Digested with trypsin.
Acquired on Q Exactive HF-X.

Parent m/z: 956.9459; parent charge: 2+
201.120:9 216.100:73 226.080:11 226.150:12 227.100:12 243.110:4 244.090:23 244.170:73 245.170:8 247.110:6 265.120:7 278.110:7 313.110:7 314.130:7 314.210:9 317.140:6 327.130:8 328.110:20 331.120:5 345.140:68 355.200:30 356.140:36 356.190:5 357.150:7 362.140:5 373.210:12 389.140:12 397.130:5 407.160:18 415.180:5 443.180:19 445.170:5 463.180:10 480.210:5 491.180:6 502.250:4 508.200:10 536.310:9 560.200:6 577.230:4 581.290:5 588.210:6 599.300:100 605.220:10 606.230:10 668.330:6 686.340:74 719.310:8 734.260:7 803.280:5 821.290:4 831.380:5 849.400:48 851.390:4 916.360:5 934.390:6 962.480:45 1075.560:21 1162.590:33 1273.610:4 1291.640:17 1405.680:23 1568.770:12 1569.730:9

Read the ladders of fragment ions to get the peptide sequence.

The uncharged mass of the precursor at m/z 956.9459 (2+) is 1911.877 Da.

The y series goes from the C-terminus, and its starting value is water plus a proton (19.018):
y2 244.170: +225.152 = maybe K + P; order not shown
y3 373.210: +129.040 = E
y4 502.250: +129.040 = E
y5 599.300: +97.050 = P
y6 686.340: +87.040 = S
y7 849.400: +163.060 = Y
y8 962.480: +113.080 = L/I
y9 1075.560: +113.080 = L/I
y10 1162.590: +87.030 = S
y11 1291.640: +129.050 = E
y12 1405.680: +114.040 = N
Difference between MH+ and the last y ion: 507.20 = an unassigned stretch

b series, N-terminal residue first, counted from a proton (1.007):
b2 216.100: +215.093 = maybe N + T, or Q + S; order not shown
b3 345.140: +129.040 = E
b4 508.200: +163.060 = Y

The steps fix <215.093>EYNESLLYSPEE<225.152>, where a mass stands for residues that they leave open. L stands for leucine or isoleucine, which have the same mass.

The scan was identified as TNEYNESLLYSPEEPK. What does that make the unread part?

215.093 = TN (calculated 215.091)
225.152 = PK (calculated 225.148)
Its calculated mass is 1911.874 Da, and the precursor gives 1911.877.

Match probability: 0.99
Peak labels: 216.100 (b2); 227.100 (internal PE); 244.170 (y2); 317.140 (a3); 327.130 (b3-H2O); 328.110 (b3-NH3); 345.140 (b3); 355.200 (y3-H2O); 373.210 (y3); 443.180 (internal SPEE); 480.210 (a4); 491.180 (b4-NH3); 502.250 (y4); 508.200 (b4); 581.290 (y5-H2O); 599.300 (y5); 605.220 (b5-NH3); 668.330 (y6-H2O); 686.340 (y6); 734.260 (b6-NH3); 821.290 (b7-NH3); 831.380 (y7-H2O); 849.400 (y7); 934.390 (b8-NH3); 962.480 (y8); 1075.560 (y9); 1162.590 (y10); 1273.610 (y11-H2O); 1291.640 (y11); 1405.680 (y12); 1568.770 (y13)